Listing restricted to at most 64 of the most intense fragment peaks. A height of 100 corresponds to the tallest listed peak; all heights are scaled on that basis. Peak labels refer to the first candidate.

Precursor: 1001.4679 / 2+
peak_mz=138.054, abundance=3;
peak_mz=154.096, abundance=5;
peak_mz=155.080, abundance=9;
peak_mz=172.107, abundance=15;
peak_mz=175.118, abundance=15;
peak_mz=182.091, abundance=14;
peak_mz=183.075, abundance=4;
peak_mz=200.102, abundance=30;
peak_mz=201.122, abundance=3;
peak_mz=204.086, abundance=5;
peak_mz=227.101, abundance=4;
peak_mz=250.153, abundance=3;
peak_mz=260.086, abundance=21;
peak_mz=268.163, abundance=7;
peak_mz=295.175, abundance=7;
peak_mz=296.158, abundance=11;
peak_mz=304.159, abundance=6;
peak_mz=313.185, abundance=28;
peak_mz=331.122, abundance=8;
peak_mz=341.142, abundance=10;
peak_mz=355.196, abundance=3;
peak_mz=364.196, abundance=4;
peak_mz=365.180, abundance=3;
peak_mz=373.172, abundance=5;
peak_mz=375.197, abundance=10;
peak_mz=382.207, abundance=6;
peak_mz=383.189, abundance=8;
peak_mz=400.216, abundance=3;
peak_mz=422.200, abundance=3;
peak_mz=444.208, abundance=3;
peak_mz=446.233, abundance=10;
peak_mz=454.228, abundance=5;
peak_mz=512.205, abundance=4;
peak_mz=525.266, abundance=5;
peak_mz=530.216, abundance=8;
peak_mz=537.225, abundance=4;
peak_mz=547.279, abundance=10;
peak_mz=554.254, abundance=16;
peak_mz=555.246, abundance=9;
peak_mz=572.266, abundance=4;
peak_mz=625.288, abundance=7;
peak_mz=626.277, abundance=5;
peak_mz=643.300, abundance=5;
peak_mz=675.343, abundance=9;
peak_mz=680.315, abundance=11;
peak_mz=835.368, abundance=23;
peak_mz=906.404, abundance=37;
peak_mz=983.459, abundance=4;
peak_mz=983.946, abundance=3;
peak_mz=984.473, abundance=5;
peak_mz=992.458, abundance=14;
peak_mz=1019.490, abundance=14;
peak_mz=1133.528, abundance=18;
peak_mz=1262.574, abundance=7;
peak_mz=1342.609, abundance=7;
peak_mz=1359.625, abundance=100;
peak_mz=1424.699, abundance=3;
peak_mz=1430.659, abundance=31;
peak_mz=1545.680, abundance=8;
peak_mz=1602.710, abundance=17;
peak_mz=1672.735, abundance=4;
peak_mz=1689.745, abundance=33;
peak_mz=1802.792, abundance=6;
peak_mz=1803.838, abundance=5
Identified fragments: 175.118 [y1 +R] | 304.159 [y2 +E] | 375.197 [y3 +A] | 446.233 [y4 +A] | 547.279 [y5 +T] | 675.343 [y6 +Q] | 835.368 [y7 +C(cam)] | 906.404 [y8 +A] | 1019.490 [y9 +L] | 1133.528 [y10 +N] | 1262.574 [y11 +E] | 1359.625 [y12 +P] | 680.315 [y12++] | 1430.659 [y13 +A] | 1545.680 [y14 +D] | 1602.710 [y15 +G] | 1689.745 [y16 +S] | 200.102 [b2 +QA] | 313.185 [b3 +I] | 400.216 [b4 +S] | 572.266 [b6 +GD] | 643.300 [b7 +A] | 1342.609 [y12-NH3] | 182.091 [b2-H2O] | 183.075 [b2-NH3] | 295.175 [b3-H2O] | 296.158 [b3-NH3] | 382.207 [b4-H2O] | 383.189 [b4-NH3] | 554.254 [b6-H2O] | 625.288 [b7-H2O] | 626.277 [b7-NH3] | 172.107 [a2] | 992.458 [prec-H2O++] | 201.122 [int IS] | 227.101 [int PE] | 260.086 [int SGD] | 331.122 [int SGDA] | 341.142 [int PEN] | 373.172 [int ISGD] | 454.228 [int PENL] | 525.266 [int PENLA]
ID: QAISGDAPENLAC(cam)QTAAER
Match probability: 0.99
Molecular formula: C80H132N26O32S
Monoisotopic mass: 2000.9222 Da
Mass error: -0.5 ppm
Source protein: ACB domain-containing protein (PTTT1_LOCUS22895, A0A8J9S949)
Residues: 13-31
Precursor neutral mass: 2000.921 Da
Order not fixed by the main ion series: Q1-A2

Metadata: Sample origin: Phaeodactylum tricornutum. Sample conditions: material: cells. Peptides were produced with trypsin as the protease. Spectra from Q Exactive Plus.